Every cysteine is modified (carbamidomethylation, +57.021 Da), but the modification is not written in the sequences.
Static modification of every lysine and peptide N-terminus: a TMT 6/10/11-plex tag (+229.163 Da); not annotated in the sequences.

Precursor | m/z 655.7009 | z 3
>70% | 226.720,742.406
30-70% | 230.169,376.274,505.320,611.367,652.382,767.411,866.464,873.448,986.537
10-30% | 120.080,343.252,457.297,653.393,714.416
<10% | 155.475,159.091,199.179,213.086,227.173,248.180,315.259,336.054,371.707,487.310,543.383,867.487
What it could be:
  LNPGMMLLVDFEK - 99%
PTMs: only the fixed ones | Formula: C84[13C]8H151N17[15N]2O23S2 | Precursor mass error: -3.7 ppm | Intensity explained: 78% | Bond coverage: 11 of 12 | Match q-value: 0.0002 | Stretches of unproven order: P3-G4
Fragment assignments:
120.080 Imm-F
199.179 int. LL-CO
227.173 int. LL
230.169 tag ion
315.259 a1
343.252 b1
376.274 y1
457.297 b2
487.310 y2-H2O
505.320 y2
611.367 b4
652.382 y3
653.393 y3+i
714.416 a5
742.406 b5
767.411 y4
866.464 y5
873.448 b6
986.537 b7

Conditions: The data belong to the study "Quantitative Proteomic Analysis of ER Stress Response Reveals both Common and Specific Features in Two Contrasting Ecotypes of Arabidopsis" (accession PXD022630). The sample under study is from Arabidopsis thaliana. Experimental condition: material: whole seedlings. Peptides were produced with trypsin as the protease. Spectra were acquired by HCD fragmentation; the instrument was Q Exactive.